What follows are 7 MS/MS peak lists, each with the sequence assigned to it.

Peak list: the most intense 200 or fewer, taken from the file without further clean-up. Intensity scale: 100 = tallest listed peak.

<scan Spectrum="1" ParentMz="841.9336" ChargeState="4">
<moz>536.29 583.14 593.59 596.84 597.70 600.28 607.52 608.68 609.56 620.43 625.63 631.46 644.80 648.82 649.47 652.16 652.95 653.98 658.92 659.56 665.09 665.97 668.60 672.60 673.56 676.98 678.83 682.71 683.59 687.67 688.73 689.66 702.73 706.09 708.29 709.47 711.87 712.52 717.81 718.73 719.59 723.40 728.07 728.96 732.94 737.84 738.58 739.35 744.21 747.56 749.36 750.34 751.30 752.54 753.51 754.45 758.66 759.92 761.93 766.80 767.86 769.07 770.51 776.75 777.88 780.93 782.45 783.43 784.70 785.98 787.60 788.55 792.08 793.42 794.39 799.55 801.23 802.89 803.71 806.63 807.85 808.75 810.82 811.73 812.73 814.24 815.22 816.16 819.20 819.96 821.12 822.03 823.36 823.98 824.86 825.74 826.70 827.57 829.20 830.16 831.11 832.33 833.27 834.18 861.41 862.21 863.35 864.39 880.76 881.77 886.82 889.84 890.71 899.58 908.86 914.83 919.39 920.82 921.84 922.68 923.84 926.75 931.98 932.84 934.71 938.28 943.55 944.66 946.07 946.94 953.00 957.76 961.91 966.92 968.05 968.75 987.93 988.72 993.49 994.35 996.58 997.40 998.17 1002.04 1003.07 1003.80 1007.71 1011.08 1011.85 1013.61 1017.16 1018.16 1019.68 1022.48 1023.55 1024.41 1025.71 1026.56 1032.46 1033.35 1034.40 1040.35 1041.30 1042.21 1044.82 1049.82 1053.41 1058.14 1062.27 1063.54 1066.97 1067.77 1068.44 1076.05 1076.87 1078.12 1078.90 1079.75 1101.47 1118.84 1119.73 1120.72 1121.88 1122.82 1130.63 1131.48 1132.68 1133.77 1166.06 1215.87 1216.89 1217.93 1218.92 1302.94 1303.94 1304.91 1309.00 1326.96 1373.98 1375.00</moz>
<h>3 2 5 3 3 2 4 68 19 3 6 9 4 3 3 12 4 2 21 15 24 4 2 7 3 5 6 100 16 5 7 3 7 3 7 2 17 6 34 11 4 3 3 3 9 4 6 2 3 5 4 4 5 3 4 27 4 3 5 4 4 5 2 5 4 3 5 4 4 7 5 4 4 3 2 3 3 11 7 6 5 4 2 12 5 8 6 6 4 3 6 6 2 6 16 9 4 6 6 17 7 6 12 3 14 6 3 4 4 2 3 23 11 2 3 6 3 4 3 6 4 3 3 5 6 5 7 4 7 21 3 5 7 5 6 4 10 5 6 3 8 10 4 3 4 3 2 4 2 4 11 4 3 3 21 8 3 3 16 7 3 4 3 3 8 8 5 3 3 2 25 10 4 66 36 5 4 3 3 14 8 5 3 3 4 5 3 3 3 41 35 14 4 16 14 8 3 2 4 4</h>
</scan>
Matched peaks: 607.52 [y6], 922.68 [y9 +DVT], 1118.84 [y11 +PV], 1215.87 [y12 +P], 608.68 [y12++], 1302.94 [y13 +S], 652.16 [y13++], 811.73 [b15++], 861.41 [b16++ +V], 889.84 [b17++ +G], 631.46 [b18+++ +L], 665.09 [b19+++ +T], 1032.46 [b20++ +A], 1076.05 [b21++ +S], 717.81 [b21+++], 987.93 [b19-H2O++], 1066.97 [b21-H2O++], 923.84 [y9 13C], 1119.73 [y11 13C], 1216.89 [y12 13C], 1303.94 [y13 13C]
Sequence: VEVHYVHDNVGITSAVGLTASPPVDVTAAFGNK (90%)
Molecular formula: C150H234N40O48; Bond coverage: 10 of 32; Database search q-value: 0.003; Precursor neutral mass: 3363.705 Da; Residues whose order the peaks leave open: V1-A15, P23-V24, D25-T27, A28-K33

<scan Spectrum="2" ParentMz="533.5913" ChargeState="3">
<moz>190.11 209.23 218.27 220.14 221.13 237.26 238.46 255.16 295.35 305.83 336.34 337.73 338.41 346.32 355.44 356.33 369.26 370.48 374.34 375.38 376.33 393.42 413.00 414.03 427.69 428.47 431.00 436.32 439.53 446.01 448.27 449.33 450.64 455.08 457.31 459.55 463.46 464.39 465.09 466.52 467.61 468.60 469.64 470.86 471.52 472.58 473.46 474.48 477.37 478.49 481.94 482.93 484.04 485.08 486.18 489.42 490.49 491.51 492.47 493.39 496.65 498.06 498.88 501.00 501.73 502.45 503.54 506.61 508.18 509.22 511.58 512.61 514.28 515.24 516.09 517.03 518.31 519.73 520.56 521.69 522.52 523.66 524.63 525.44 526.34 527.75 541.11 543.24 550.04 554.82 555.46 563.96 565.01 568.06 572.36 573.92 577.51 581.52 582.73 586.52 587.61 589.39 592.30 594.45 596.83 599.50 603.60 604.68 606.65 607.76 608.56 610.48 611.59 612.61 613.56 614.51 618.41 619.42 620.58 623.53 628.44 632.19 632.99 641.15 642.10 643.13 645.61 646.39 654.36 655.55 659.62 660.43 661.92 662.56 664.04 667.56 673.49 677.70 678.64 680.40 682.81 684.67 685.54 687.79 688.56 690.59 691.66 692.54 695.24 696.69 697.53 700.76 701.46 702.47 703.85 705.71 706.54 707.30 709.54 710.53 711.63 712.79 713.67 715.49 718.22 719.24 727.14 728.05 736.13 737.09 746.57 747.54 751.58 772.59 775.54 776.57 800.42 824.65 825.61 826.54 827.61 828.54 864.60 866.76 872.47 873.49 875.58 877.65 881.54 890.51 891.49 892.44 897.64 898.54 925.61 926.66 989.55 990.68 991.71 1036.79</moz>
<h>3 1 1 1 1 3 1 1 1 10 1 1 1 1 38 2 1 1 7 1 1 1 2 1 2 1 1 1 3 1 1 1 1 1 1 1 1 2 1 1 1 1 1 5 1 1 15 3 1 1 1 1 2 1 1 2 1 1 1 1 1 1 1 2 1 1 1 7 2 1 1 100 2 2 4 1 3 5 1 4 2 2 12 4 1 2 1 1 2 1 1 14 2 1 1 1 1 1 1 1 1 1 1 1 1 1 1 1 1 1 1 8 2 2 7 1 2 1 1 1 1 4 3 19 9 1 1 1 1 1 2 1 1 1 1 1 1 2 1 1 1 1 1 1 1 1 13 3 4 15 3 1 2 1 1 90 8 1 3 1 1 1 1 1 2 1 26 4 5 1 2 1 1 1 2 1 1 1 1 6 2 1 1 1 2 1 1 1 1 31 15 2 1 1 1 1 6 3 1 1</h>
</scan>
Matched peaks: 374.34 [y4], 473.46 [y5 +V], 610.48 [y6 +H], 305.83 [y6++], 709.54 [y7 +V], 355.44 [y7++], 413.00 [y8++ +D], 612.61 [y11++ +NRE], 641.15 [y12++ +G], 705.71 [y13++ +E], 190.11 [b1 +[Acetyl]-M[Oxidation]], 890.51 [b7], 989.55 [b8 +V], 563.96 [b9++ +H], 613.56 [b10++ +V], 691.66 [b12++ +GV], 727.14 [b13++ +A], 696.69 [y13-H2O++], 375.38 [y4 13C], 474.48 [y5 13C], 611.59 [y6 13C], 710.53 [y7 13C], 891.49 [b7 13C], 990.68 [b8 13C]
Sequence: [Acetyl]-M[Oxidation]EGNREDVHVGVAK (99%)
Molecular formula: C65H107N21O24S; Bond coverage: 10 of 13; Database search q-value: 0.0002; Precursor neutral mass: 1597.752 Da; Residues whose order the peaks leave open: N4-E6, G11-V12

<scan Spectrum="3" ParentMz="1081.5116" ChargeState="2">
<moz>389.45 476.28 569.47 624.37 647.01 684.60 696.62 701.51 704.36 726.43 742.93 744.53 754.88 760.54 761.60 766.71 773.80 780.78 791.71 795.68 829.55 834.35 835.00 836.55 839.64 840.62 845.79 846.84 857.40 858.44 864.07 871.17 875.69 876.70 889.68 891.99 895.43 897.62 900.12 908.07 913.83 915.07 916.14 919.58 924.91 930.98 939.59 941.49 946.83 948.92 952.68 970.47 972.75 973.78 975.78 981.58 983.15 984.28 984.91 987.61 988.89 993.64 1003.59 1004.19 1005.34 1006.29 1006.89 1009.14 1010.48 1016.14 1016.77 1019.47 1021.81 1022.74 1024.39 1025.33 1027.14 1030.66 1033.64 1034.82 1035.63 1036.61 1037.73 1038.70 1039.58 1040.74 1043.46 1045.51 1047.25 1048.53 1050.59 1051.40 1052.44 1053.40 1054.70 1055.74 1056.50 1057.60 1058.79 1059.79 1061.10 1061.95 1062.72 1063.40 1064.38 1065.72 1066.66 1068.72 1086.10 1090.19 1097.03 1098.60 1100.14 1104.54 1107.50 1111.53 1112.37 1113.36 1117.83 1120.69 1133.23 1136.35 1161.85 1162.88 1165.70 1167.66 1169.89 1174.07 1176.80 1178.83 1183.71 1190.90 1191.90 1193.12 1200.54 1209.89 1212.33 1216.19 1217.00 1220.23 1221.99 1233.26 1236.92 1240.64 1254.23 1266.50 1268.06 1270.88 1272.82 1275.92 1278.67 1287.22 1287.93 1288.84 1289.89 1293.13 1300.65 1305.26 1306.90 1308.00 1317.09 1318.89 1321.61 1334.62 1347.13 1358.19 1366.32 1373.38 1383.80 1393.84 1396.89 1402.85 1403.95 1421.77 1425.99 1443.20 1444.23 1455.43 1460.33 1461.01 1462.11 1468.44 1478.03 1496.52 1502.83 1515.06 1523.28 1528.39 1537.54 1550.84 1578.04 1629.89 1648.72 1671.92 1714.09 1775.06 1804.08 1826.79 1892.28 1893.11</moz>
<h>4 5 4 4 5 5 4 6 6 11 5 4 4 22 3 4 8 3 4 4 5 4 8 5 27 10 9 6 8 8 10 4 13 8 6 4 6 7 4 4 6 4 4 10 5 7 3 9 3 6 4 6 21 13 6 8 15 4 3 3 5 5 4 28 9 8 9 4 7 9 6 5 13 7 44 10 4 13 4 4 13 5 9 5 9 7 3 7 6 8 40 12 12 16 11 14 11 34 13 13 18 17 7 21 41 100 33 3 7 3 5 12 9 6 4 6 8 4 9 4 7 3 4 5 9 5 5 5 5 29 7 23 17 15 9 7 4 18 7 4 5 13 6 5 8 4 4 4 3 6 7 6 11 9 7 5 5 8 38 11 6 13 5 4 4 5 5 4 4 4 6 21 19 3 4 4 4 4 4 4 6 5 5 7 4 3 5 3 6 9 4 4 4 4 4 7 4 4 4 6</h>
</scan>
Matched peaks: 389.45 [y3 +ITR], 760.54 [y6 +QQD], 875.69 [y7 +D], 1190.90 [y10 +ISD], 1024.39 [y18++], 972.75 [b9], 1287.93 [b12 +ISD], 1402.85 [b13 +D], 839.64 [b8-H2O], 1068.72 [b10-NH3], 1270.88 [b12-NH3], 761.60 [y6 13C], 876.70 [y7 13C], 973.78 [b9 13C], 1191.90 [y10 13C], 1288.84 [b12 13C], 1403.95 [b13 13C]
Sequence: DRWGGLATDISDDQQDITR (85%)
Molecular formula: C89H140N28O35; Bond coverage: 5 of 18; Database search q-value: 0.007; Precursor neutral mass: 2161.009 Da; Residues whose order the peaks leave open: R2-D9, I10-D12, Q14-D16, I17-R19

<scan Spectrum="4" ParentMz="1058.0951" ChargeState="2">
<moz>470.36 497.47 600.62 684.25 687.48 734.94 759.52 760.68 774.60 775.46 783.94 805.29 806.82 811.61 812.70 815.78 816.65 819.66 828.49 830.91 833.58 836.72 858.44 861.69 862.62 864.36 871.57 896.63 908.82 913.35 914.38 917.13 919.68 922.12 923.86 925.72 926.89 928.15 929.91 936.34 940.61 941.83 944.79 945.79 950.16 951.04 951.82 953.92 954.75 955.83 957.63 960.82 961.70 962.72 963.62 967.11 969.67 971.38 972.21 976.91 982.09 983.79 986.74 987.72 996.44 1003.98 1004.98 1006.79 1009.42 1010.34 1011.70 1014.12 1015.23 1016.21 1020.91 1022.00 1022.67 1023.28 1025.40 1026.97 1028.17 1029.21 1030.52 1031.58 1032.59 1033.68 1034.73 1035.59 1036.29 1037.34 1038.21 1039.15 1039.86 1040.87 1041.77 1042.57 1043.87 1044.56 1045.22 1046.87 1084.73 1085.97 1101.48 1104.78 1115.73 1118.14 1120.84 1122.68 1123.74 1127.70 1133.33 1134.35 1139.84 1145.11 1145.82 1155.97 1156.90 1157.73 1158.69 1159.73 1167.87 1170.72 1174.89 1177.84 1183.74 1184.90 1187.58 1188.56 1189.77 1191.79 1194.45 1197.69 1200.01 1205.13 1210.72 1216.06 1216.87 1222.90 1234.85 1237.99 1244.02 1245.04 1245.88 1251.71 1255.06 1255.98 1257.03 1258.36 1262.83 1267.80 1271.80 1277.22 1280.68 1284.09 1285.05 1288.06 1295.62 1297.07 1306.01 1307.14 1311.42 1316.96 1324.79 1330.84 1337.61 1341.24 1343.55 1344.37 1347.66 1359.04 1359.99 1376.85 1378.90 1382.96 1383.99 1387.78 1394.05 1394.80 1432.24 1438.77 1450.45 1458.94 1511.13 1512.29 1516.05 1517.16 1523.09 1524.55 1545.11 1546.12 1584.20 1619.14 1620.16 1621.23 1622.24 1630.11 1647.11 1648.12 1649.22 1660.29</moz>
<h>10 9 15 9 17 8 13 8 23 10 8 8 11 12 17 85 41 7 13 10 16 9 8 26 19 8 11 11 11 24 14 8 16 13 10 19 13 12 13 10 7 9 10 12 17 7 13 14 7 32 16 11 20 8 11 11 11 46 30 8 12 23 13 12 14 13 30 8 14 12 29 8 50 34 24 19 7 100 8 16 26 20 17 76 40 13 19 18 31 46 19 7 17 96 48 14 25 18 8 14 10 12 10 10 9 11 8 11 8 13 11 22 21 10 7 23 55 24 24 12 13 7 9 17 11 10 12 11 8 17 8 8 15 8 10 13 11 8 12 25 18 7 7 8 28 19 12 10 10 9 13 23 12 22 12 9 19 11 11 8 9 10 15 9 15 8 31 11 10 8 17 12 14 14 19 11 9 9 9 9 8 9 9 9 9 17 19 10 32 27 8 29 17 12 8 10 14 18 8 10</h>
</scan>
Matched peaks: 600.62 [y6], 687.48 [y7 +S], 774.60 [y8 +S], 861.69 [y9 +S], 960.82 [y10 +V], 1031.58 [y11 +A], 1359.04 [y14 +TLL], 1619.14 [y16 +PY], 497.47 [b5], 1084.73 [b10], 1155.97 [b11 +A], 1255.06 [b12 +V], 1516.05 [b15 +SSS], 775.46 [y8 13C], 1032.59 [y11 13C], 1255.98 [b12 13C], 1620.16 [y16 13C]
Sequence: GLVNLPYTLLAVSSSPGITGR (90%)
Molecular formula: C95H159N25O29; Bond coverage: 8 of 20; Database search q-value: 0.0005; Precursor neutral mass: 2114.176 Da; Residues whose order the peaks leave open: G1-L5, P6-Y7, T8-L10, P16-R21

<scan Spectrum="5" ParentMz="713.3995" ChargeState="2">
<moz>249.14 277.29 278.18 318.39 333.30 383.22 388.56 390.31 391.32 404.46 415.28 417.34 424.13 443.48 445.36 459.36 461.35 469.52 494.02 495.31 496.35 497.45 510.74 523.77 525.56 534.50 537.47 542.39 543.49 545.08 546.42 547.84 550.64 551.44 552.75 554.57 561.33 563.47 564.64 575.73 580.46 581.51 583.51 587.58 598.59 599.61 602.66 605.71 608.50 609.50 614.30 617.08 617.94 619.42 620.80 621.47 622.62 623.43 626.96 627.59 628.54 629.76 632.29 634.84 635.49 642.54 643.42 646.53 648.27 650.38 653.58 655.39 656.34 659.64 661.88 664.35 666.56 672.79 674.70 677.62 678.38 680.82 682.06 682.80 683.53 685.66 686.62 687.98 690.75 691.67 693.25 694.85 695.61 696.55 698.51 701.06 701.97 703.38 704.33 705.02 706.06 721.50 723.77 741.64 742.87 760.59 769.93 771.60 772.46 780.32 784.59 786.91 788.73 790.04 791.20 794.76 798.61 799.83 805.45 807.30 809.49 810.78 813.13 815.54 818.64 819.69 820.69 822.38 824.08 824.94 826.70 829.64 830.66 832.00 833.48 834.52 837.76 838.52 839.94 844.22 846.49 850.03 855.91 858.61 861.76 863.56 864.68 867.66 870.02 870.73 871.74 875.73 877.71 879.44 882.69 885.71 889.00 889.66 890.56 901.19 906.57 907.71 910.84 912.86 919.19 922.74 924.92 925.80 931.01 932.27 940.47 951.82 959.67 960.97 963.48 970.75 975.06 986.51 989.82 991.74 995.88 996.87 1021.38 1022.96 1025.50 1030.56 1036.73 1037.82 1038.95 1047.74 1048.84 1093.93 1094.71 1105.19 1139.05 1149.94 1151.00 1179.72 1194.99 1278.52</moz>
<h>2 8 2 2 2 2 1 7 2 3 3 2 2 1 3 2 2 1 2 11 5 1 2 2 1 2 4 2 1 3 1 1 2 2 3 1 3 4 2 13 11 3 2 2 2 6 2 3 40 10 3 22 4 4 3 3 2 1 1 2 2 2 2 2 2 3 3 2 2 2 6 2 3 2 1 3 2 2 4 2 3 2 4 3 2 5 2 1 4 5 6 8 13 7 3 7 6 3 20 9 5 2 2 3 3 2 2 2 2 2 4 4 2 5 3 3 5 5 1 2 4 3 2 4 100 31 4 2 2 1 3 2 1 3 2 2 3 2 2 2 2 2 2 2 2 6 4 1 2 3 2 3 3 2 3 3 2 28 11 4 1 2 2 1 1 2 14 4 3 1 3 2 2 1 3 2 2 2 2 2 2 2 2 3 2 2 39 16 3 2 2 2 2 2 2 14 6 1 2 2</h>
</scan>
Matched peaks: 404.46 [y4], 721.50 [y7 +LGF], 818.64 [y8 +P], 889.66 [y9 +A], 1036.73 [y10 +F], 1149.94 [y11 +I], 575.73 [y11++], 277.29 [b2 +YL], 390.31 [b3 +I], 537.47 [b4 +F], 875.73 [b8], 580.46 [a5], 608.50 [y6 or b5], 704.33 [prec-H2O++], 391.32 [b3 13C], 819.69 [y8 13C], 890.56 [y9 13C], 1037.82 [y10 13C], 1151.00 [y11 13C]
Sequence: YLIFAPLGFATGR (99%)
Molecular formula: C70H104N16O16; Bond coverage: 7 of 12; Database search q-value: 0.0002; Precursor neutral mass: 1424.784 Da; Residues whose order the peaks leave open: Y1-L2, L7-G8, A10-R13

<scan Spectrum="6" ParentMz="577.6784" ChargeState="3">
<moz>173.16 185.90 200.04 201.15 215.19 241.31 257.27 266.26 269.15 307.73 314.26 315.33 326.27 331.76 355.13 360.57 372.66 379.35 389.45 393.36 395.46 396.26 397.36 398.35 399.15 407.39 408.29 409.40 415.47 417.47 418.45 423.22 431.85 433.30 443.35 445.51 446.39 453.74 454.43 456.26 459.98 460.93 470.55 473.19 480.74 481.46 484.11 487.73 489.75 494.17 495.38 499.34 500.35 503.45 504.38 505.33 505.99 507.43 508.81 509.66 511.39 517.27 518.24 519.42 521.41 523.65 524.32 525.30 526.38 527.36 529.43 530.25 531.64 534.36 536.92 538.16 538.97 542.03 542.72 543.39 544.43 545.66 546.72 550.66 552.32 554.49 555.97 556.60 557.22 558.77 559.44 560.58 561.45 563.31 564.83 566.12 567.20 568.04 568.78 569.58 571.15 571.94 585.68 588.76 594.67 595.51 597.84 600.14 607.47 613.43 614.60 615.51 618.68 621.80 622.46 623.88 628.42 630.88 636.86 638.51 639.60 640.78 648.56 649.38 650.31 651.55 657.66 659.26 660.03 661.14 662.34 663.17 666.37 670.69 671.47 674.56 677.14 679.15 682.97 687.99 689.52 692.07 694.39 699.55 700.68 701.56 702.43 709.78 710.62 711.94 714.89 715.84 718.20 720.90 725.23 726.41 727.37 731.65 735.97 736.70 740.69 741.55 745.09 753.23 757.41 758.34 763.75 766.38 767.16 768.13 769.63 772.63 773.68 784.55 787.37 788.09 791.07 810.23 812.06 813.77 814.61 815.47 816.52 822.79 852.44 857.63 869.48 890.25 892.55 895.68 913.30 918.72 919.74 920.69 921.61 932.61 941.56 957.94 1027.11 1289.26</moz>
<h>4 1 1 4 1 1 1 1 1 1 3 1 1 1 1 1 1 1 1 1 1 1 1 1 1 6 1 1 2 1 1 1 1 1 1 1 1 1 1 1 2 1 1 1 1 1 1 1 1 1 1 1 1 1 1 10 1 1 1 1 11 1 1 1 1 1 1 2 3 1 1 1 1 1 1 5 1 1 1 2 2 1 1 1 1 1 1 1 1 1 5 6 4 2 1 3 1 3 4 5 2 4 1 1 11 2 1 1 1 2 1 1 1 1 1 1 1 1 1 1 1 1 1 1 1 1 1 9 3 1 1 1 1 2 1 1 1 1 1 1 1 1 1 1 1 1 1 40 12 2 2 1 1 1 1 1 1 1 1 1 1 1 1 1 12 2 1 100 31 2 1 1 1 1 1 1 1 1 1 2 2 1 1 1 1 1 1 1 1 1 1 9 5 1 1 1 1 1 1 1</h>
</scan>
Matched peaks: 918.72 [y8], 459.98 [y8++], 538.16 [y9++ +R], 594.67 [y10++ +L], 659.26 [y11++ +E], 709.78 [y12++ +T], 766.38 [y13++ +L], 511.39 [y13+++], 201.15 [b2 +SL], 314.26 [b3 +L], 415.47 [b4 +T], 407.39 [b7++ +ELR], 505.33 [y13-H2O+++], 526.38 [b5-H2O], 173.16 [a2], 757.41 [y13-H2O++ or y13-NH3++], 571.94 [prec-H2O+++], 527.36 [b5-H2O 13C], 919.74 [y8 13C]
Sequence: SLLTELRPFFAVIPK (99%)
Molecular formula: C84H135N19O20; Bond coverage: 6 of 14; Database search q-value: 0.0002; Precursor neutral mass: 1730.013 Da; Residues whose order the peaks leave open: S1-L2, P8-K15

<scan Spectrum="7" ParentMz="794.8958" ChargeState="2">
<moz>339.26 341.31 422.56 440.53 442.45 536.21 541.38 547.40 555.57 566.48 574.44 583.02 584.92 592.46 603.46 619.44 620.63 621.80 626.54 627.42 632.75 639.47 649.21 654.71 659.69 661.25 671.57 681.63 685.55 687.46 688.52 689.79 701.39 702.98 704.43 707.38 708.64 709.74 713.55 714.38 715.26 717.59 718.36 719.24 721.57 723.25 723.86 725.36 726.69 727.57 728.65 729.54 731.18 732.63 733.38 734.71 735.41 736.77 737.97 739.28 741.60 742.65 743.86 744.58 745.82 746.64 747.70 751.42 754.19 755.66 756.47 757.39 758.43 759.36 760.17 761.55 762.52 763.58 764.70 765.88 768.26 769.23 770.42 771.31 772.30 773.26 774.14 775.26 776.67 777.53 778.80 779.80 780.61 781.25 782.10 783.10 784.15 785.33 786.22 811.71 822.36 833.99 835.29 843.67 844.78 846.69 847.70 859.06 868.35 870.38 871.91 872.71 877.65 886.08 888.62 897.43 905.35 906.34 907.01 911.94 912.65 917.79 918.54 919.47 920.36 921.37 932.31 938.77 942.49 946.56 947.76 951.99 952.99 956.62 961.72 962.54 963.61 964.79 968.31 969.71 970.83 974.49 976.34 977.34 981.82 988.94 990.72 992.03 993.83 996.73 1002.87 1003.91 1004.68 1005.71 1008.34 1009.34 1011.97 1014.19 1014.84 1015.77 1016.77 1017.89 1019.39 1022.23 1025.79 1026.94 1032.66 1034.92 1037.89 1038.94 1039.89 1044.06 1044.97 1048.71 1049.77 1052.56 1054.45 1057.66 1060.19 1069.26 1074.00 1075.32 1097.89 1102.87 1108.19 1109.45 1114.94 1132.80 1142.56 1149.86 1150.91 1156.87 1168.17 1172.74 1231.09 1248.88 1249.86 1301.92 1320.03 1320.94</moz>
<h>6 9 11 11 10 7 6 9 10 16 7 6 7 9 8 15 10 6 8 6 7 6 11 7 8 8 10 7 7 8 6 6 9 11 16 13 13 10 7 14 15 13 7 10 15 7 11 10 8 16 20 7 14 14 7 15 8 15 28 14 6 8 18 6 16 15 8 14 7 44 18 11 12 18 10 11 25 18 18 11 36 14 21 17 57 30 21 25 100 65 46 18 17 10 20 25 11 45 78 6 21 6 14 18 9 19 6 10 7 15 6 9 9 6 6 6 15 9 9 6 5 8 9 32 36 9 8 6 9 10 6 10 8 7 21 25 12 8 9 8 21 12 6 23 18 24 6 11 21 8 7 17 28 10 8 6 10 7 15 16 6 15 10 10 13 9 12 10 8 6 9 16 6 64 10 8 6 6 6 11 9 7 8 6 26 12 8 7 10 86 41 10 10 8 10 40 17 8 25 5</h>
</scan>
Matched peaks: 619.44 [y5], 732.63 [y6 +I], 846.69 [y7 +N], 961.72 [y8 +D], 1048.71 [y9 +S], 1149.86 [y10 +T], 1248.88 [y11 +V], 1320.03 [y12 +A], 341.31 [b4], 440.53 [b5 +V], 970.83 [b10], 1057.66 [b11 +S], 1172.74 [b12 +D], 1132.80 [y10-NH3], 422.56 [b5-H2O], 1301.92 [b13 or y12-H2O], 786.22 [prec-H2O++], 847.70 [y7 13C], 1049.77 [y9 13C], 1150.91 [y10 13C], 1249.86 [y11 13C], 1320.94 [y12 13C]
Sequence: TPAAVTSDNISDEIR (99%)
Molecular formula: C65H109N19O27; Bond coverage: 10 of 14; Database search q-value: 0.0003; Precursor neutral mass: 1587.777 Da; Residues whose order the peaks leave open: T1-A3, E13-R15

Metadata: Organism of origin: Selaginella moellendorffii. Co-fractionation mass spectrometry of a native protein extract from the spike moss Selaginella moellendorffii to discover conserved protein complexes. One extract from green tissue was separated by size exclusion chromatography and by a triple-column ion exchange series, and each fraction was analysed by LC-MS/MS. Digested with trypsin. The instrument used was Orbitrap Fusion Lumos. Expect fragment mass errors of up to 0.5 m/z.